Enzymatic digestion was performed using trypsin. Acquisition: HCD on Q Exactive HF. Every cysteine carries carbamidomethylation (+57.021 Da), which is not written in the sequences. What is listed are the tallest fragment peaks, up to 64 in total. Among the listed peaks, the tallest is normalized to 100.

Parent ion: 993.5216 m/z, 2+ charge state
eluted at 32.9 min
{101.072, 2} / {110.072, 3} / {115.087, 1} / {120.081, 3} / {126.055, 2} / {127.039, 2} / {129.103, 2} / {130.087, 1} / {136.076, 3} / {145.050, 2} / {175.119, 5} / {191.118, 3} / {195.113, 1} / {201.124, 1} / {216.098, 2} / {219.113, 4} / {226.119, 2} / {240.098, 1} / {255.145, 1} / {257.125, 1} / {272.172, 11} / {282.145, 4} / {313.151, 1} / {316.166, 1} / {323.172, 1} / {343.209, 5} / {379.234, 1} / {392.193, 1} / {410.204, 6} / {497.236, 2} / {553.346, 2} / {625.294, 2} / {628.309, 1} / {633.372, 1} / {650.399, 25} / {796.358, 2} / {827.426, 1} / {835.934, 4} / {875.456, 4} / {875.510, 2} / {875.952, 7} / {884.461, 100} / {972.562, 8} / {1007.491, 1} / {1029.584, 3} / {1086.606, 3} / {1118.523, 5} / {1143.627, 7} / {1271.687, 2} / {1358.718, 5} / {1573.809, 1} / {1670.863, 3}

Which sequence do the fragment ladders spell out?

A precursor at m/z 993.5216 with charge 2+ means a neutral mass of 1985.029 Da.

y fragments, read from the C-terminus, starting with one water and one proton (19.018):
y1 175.119: +156.101 = R
y2 272.172: +97.053 = P
y3 343.209: +71.037 = A
y5 553.346: +210.137 = possibly L/I + P (order not shown)
y6 650.399: +97.053 = P
y8 875.510: +225.111 = possibly P + Q (order not shown)
y9 972.562: +97.052 = P
y10 1029.584: +57.022 = G
y11 1086.606: +57.022 = G
y12 1143.627: +57.021 = G
y13 1271.687: +128.060 = Q
y14 1358.718: +87.031 = S
y16 1573.809: +215.091 = possibly N + T, or Q + S (order not shown)
y17 1670.863: +97.054 = P
Last y ion to MH+: 315.17 = a gap that this step does not resolve

b series | from N-terminus | start H+ (1.007):
b2 219.113: +218.106 = possibly A + F (order not shown)
b3 316.166: +97.053 = P
b? 628.309: +312.143 = a gap that this step does not resolve

Partial sequence: [218.106 Da]PP[215.091 Da]SQGGGP[225.111 Da]P[210.137 Da]APR.

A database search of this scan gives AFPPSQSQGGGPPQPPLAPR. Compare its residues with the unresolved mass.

The gap of 218.106 is AF, calculated 218.106.
The gap of 215.091 is SQ, calculated 215.091.
The gap of 225.111 is PQ, calculated 225.111.
The gap of 210.137 is PL, calculated 210.137.
The peptide's calculated mass is 1985.012 Da.

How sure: 99%
Fragment ions: Q immonium (101.072), F immonium (120.081), y1 (175.119), a2 (191.118), int(PP) (195.113), int(SQ) (216.098), b2 (219.113), int(PQ) (226.119), y2-NH3 (255.145), y2 (272.172), int(PPS) (282.145), int(PSQ) (313.151), b3 (316.166), int(PPQ) (323.172), y3 (343.209), int(PPLA) (379.234), int(PPSQ) (410.204), int(PPSQS) (497.236), y5 (553.346), int(PPSQSQ) (625.294), b6 (628.309), y6-NH3 (633.372), y6 (650.399), y17-NH3 2+ (827.426), y17 2+ (835.934), y18-H2O 2+ (875.456), y8 (875.510), y18-NH3 2+ (875.952), y18 2+ (884.461), y9 (972.562), y10 (1029.584), y11 (1086.606), y12 (1143.627), y13 (1271.687), y14 (1358.718), y16 (1573.809), y17 (1670.863)